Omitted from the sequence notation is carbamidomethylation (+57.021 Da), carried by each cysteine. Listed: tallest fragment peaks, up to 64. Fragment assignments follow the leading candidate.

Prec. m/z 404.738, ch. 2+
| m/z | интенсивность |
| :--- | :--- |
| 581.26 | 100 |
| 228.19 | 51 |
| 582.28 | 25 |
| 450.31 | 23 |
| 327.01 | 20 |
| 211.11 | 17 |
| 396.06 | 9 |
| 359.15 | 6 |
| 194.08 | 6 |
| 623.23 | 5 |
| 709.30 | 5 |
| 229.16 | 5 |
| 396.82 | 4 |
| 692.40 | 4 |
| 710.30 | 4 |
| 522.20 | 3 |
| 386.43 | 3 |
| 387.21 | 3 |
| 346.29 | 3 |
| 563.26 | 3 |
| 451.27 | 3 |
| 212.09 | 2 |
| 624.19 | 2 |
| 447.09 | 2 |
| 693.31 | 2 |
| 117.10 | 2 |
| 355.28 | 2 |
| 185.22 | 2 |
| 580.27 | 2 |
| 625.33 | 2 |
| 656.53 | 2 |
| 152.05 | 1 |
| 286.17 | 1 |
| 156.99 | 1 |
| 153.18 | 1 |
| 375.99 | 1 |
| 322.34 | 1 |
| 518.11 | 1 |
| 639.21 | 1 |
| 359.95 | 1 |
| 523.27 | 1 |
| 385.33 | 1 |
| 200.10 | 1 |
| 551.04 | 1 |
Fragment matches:
  211.11 b2-NH3
  228.19 b2
  359.15 b3
  359.95 b3 iso1
  396.06 p-H2O^2+
  450.31 y4
  451.27 y4 iso1
  563.26 y5-H2O
  581.26 y5
  582.28 y5 iso1
  692.40 y6-NH3
  693.31 y6-NH3 iso1
  709.30 y6
Top candidate: VQMPSLK(+6.02) - 0.98
Modifications: a heavy SILAC label on K7 | Chemical formula: C29[13C]6H63N9O10S | Bond coverage: 3 of 6 | Source protein: AHNAK nucleoprotein 2 (Ahnak2, A0A7N9VR94) | Taxon: Mus musculus | Precursor neutral mass: 807.461 Da | Order not shown by the fragments: P4-K7

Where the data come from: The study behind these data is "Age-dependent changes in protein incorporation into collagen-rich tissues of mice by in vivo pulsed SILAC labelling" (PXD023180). Species: Mus musculus. Recorded for this sample: treatment: pulsed SILAC heavy lysine diet. The digesting enzyme was trypsin. For these spectra the fragmentation method was CID. Expect fragment mass errors of up to 0.5 m/z.